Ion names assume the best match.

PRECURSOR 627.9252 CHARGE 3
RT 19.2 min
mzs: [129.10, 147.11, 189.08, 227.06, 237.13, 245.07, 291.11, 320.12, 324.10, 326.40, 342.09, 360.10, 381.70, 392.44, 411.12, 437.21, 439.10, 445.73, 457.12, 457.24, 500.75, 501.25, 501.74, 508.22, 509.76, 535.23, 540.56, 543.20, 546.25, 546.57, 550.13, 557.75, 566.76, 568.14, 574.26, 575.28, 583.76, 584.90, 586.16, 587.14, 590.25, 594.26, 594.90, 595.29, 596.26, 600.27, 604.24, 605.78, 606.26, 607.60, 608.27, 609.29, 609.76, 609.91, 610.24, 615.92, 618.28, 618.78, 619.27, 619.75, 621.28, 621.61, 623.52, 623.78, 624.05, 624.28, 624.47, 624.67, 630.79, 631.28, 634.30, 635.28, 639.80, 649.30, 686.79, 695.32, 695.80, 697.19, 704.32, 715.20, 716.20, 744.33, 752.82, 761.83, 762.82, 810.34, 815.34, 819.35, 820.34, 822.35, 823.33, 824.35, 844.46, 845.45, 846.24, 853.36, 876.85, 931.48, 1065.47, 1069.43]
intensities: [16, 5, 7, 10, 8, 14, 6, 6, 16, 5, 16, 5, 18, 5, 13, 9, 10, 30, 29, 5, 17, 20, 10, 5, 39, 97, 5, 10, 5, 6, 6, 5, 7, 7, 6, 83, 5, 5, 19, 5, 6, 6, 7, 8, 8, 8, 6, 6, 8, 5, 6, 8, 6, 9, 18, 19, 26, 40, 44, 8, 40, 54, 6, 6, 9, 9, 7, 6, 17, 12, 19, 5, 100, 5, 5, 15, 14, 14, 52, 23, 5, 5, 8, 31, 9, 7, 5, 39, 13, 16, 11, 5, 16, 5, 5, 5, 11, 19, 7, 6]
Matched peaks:
634.30  y5
381.70  y6++ +K
445.73  y7++ +Q
509.76  y8++ +Q
575.28  y9++ +M
639.80  y10++ +E
704.32  y11++ +E
761.83  y12++ +D
819.35  y13++ +D
546.57  y13+++
876.85  y14++ +D
245.07  b2 +ED
360.10  b3 +D
437.21  y7-NH3++
500.75  y8-H2O++
501.25  y8-NH3++
566.76  y9-NH3++
630.79  y10-H2O++
631.28  y10-NH3++
695.32  y11-H2O++
695.80  y11-NH3++
752.82  y12-H2O++
810.34  y13-H2O++
227.06  b2-H2O
342.09  b3-H2O
457.12  b4-H2O
586.16  b5-H2O
715.20  b6-H2O
846.24  b7-H2O
Candidate peptides:
* EDDDEEMQQKGC(cam)LER - secure, 99%
Chemical formula: C72H116N22O33S2; Error: +1.1 ppm; Observed mass: 1880.754 Da; Residues whose order the peaks leave open: G11-R15

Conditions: Experimental condition: run type: standard. Peptide fragmentation: HCD. No biological sample was used; the peptides were synthesised.